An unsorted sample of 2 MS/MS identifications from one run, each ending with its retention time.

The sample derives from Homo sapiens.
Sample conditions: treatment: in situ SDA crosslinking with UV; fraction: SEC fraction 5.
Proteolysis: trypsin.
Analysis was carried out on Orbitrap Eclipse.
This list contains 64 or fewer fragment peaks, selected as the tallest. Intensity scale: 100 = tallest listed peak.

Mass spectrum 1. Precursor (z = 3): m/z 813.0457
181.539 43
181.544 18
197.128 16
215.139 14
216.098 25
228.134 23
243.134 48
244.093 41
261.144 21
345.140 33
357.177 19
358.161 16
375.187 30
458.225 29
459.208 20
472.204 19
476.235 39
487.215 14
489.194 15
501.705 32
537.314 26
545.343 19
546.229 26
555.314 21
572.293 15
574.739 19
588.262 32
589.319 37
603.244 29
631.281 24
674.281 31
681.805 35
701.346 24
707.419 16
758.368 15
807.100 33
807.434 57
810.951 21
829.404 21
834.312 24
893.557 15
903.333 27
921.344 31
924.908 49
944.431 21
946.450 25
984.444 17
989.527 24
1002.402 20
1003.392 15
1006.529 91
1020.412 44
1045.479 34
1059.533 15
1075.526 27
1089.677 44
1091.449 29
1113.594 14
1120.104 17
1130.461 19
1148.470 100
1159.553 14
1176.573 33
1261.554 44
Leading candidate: LNEDMAC[+57.0215]SVAGITSDANVLTNEL
Match confidence: confident
Peak identities:
261.144	y2
375.187	y3
476.235	y4
589.319	y5
1075.526	y10
1176.573	y11
228.134	b2
357.177	b3
472.204	b4
603.244	b5
674.281	b6
834.312	b7
921.344	b8
1020.412	b9
1091.449	b10
1148.470	b11
1261.554	b12
243.134	y2-H2O
358.161	y3-NH3
458.225	y4-H2O
459.208	y4-NH3
572.293	y5-NH3
1159.553	y11-NH3
903.333	b8-H2O
1002.402	b9-H2O
1003.392	b9-NH3
1130.461	b11-H2O
197.128	internal-IT-H2O
215.139	internal-IT
216.098	internal-TN
244.093	internal-NE
345.140	internal-TNE
RT (min): 56.2

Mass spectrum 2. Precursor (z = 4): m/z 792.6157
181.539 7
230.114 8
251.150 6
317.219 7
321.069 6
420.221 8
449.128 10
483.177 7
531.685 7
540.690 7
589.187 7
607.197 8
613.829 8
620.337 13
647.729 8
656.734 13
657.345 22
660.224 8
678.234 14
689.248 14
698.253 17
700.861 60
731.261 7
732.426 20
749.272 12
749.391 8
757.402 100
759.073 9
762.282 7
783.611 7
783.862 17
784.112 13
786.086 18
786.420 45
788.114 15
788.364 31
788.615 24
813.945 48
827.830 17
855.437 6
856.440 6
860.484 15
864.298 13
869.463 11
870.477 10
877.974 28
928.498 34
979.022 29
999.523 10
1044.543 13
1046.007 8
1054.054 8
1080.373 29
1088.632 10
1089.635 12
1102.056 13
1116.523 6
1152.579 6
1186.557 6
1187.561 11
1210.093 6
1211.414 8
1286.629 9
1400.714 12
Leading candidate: C[+57.0215]C[+57.0215]GAGTAADTDMTTQLISSNLELHSLSTGR
Match confidence: confident
Peak identities:
420.221	y4
620.337	y6
757.402	y7
870.477	y8
999.523	y9
613.829	y11++
657.345	y12++
1400.714	y13
700.861	y13++
813.945	y15++
877.974	y16++
928.498	y17++
979.022	y18++
1044.543	y19++
1102.056	y20++
1152.579	y21++
1210.093	y22++
321.069	b2
449.128	b4
607.197	b6
678.234	b7
749.272	b8
864.298	b9
1080.373	b11
1211.414	b12
869.463	y16-NH3++
589.187	b6-H2O
660.224	b7-H2O
731.261	b8-H2O
788.114	prec-H2O++++
788.364	prec-NH3++++
230.114	internal-TQ
251.150	internal-LH
788.615	prec-NH3++++ isotope
RT (min): 23.8